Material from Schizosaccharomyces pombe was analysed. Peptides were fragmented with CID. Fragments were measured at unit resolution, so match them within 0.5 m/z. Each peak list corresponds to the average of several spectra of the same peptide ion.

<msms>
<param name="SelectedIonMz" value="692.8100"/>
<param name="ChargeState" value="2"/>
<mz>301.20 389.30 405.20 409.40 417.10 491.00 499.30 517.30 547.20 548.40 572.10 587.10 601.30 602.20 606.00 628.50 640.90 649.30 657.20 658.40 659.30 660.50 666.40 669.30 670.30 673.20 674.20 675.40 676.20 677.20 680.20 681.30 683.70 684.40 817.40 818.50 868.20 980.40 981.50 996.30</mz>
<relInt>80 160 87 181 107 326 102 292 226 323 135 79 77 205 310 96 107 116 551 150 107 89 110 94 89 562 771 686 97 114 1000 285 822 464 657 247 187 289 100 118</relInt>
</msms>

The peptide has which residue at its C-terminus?
R, that is, arginine.

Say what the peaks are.
y_3: 389.30
y_4: 517.30
y_5: 680.20
y_6: 817.40
y_6++: 409.40
y_7: 980.40
y_7++: 491.00
y_8++: 548.40
y_10++: 649.30
b_4: 405.20
b_7: 868.20
b_8: 996.30
y_9++ or b_10++: 606.00
prec-H2O++: 683.70
y_5 M+1: 681.30
y_6 M+1: 818.50
y_7 M+1: 981.50

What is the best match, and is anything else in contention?
SSDDYHYQTLR (prob. 99%)

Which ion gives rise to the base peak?
m/z 680.20 is labelled y_5, which refers to the last 5 residues (YQTLR), charge 1+.

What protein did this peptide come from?
Poly(A) ribonuclease pop2 (caf1, O74856), residues 69 to 79.

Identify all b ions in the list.
b4, b7 and b8.

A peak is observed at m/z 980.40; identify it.
It is y_7 at m/z 980.40: the last 7 residues (YHYQTLR), charge 1+.